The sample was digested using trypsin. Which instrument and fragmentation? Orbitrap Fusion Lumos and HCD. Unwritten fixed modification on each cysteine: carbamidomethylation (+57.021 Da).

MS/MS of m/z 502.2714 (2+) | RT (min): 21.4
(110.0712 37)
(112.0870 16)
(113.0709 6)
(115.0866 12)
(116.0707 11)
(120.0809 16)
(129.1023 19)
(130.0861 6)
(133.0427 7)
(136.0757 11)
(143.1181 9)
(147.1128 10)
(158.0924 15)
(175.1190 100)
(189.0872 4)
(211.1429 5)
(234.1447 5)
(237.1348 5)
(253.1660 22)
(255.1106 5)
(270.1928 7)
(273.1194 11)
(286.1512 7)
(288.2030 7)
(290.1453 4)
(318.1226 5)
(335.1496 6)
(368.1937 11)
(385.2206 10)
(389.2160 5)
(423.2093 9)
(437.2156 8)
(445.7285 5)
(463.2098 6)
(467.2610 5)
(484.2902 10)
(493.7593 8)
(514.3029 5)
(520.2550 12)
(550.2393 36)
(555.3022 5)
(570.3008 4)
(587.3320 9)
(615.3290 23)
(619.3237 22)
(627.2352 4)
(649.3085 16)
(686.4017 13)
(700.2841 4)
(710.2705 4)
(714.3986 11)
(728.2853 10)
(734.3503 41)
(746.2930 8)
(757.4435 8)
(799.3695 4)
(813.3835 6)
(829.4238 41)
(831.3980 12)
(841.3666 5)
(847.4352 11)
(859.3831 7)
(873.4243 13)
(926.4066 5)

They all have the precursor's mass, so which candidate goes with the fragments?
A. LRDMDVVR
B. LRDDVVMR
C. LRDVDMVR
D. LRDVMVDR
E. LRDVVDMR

The answer is D.

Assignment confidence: high
Identified fragments: y1+ 175.1190; y6+ 734.3503; b7+ 829.4238; b5+ 615.3290; b2-NH3+ 253.1660; y5+ 619.3237; immonium R-NH3 112.0870; y1-NH3+ 158.0924; a6+ 686.4017; y7-NH3+ 873.4243; y4+ 520.2550; b3-NH3+ 368.1937; y2-NH3+ 273.1194; b6+ 714.3986; b4+ 484.2902; b3+ 385.2206; a5+ 587.3320; y7-NH3++ 437.2156; prec-NH3++ 493.7593; b2+ 270.1928; b4-NH3+ 467.2610; y3+ 389.2160; y7++ 445.7285; y2+ 290.1453
Apparently also in the isolation window: EDDRETLVSQCR [z=3] - y2+ 335.1496; y3+ 463.2098; y4+ 550.2393; y5+ 649.3085; b6+ 746.2930; b7+ 859.3831